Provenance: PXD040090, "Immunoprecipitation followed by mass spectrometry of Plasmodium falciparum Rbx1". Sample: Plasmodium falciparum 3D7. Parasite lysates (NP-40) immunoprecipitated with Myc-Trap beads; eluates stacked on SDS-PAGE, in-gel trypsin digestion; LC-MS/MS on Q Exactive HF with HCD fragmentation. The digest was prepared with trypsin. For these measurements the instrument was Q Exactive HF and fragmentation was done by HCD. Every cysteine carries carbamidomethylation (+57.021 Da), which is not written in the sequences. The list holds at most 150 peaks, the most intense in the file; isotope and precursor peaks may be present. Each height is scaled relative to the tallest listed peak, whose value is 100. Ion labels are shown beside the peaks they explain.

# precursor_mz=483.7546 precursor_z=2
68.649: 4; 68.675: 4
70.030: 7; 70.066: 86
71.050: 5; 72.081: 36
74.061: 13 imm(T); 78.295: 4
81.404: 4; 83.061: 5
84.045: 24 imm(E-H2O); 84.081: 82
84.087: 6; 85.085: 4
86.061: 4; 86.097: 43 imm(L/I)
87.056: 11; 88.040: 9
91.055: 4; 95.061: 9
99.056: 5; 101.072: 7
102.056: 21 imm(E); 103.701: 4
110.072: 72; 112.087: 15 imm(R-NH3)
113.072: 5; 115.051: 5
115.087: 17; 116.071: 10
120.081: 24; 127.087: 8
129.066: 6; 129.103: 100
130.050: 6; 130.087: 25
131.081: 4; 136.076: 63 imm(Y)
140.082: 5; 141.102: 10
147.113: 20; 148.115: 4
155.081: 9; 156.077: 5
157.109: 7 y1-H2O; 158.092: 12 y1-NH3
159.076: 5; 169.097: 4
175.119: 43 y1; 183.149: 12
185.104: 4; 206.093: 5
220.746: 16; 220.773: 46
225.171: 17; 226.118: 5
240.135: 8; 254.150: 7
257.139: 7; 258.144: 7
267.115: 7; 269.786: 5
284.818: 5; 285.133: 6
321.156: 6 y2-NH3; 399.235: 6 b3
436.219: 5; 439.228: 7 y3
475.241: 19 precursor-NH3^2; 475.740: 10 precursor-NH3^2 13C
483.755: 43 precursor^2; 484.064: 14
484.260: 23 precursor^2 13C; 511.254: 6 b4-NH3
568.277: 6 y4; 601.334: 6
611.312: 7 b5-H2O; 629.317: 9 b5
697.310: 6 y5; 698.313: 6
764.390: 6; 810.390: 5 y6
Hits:
  RIEETYR (prob. 99%)
PTMs: none
Share of listed intensity explained: 32%
Neutral mass: 965.495 Da